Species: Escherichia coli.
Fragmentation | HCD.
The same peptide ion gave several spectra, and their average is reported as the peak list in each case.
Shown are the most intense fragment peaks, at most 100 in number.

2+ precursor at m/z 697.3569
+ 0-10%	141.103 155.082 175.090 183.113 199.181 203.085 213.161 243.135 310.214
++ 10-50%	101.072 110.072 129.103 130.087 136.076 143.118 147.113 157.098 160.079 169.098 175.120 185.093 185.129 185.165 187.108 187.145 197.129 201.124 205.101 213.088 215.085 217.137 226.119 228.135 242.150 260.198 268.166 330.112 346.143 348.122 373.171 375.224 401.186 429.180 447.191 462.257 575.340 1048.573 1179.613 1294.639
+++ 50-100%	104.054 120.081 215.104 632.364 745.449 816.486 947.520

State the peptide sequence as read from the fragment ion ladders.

Since the precursor at m/z 697.3569 has charge 2+, its neutral mass is 1392.699 Da.

y series read C-terminus first; origin at water plus a proton (19.018):
y1 147.113: +128.095 = K
y2 260.198: +113.085 = L/I
y3 375.224: +115.026 = D
y4 462.257: +87.033 = S
y5 575.340: +113.083 = L/I
y6 632.364: +57.024 = G
y7 745.449: +113.085 = L/I
y8 816.486: +71.037 = A
y9 947.520: +131.034 = M
y10 1048.573: +101.053 = T
y11 1179.613: +131.040 = M
y12 1294.639: +115.026 = D
Remainder from the last y ion to MH+: 99.07 = V

Here is the b series, read from the N-terminus and starting from a proton (1.007):
b2 215.104: +214.097 = a mass that would fit D + V
b3 346.143: +131.039 = M
b4 447.191: +101.048 = T

We match the spectrum to VDMTMALGLSDIK, calculated mass 1392.699 Da. Telling L from I takes more than these masses.

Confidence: 0.99
Assignments: 104.054: Imm-M | 129.103: y1-H2O | 130.087: y1-NH3 | 147.113: y1 | 175.090: int MA-CO | 183.113: int LS-H2O | 185.129: int AL | 187.108: a2 | 201.124: int LS | 203.085: int MA | 215.104: b2 | 242.150: int ALG | 260.198: y2 | 330.112: int DMT-H2O | 346.143: b3 | 348.122: int DMT | 373.171: int GLSD | 375.224: y3 | 429.180: b4-H2O | 447.191: b4 | 462.257: y4 | 575.340: y5 | 632.364: y6 | 745.449: y7 | 816.486: y8 | 947.520: y9 | 1048.573: y10 | 1179.613: y11 | 1294.639: y12